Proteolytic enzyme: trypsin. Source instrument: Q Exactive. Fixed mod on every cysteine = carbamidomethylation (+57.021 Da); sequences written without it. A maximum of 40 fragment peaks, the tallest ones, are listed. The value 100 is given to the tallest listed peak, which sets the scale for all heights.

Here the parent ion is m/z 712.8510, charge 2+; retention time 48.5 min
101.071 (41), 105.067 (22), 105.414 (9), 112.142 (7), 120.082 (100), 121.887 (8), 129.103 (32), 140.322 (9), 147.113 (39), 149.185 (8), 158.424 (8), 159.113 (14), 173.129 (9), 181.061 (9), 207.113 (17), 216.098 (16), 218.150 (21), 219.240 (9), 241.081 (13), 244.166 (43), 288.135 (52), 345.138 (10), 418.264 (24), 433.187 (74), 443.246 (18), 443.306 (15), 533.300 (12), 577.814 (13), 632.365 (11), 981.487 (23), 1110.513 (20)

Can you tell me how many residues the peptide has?
The peptide has 13 residues.

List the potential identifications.
VSQESDFVDSLAK
Confidence: confident, 99%

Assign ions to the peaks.
y1 (147.113), y2 (218.150), y4 (418.264), y5 (533.300), y6 (632.365), y9 (981.487), y10 (1110.513), y1-H2O (129.103), a2 (159.113), int. SQE (345.138), imm Q (101.071), imm F (120.082)

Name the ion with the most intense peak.
It is imm F at m/z 120.082: the immonium ion of phenylalanine.

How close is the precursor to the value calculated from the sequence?
m/z calculated: 712.8488. Resulting error: +3.1 ppm.